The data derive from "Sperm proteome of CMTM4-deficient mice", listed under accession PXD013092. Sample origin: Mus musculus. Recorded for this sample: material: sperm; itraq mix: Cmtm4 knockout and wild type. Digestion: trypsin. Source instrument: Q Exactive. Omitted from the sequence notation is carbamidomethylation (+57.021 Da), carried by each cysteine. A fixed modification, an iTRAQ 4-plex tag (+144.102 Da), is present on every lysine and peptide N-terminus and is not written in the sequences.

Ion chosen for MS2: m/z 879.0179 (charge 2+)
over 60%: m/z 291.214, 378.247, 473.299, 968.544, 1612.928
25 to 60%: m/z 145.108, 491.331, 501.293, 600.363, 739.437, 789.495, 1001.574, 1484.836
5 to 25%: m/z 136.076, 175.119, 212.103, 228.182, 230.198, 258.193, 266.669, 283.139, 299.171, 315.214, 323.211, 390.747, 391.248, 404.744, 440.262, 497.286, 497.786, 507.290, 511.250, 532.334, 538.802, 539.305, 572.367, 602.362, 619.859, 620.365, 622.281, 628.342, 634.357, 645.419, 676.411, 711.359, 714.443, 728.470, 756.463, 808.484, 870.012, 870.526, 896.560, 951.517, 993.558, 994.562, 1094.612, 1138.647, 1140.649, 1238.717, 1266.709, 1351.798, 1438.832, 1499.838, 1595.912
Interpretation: LGWVRPDLGQLSK
P(correct): 0.99
Close rivals: -
Mods: only the fixed ones | Formula: C75[13C]6H133N21[15N]2O20 | Theoretical neutral mass: 1756.0239 Da | From protein: NADH dehydrogenase [ubiquinone] 1 alpha subcomplex subunit 8 (Ndufa8, Q9DCJ5) | Residues: 115-127 | Taxon: Mus musculus
Fragment ions:
- 145.108: whole tag
- 230.198: a1
- 258.193: b1
- 291.214: y1
- 299.171: LGQ internal
- 315.214: b2
- 378.247: y2
- 473.299: a3
- 491.331: y3
- 501.293: b3
- 511.250: PDLGQ internal
- 539.305: WVRP internal
- 572.367: a4
- 600.363: b4
- 602.362: y4-17
- 620.365: y10-17^2
- 676.411: y5
- 728.470: a5
- 739.437: b5-17
- 756.463: b5
- 789.495: y6
- 870.012: precursor-18^2
- 951.517: b7-17
- 968.544: b7
- 1001.574: y8
- 1138.647: b9
- 1140.649: y9-17
- 1238.717: a10
- 1266.709: b10
- 1499.838: y12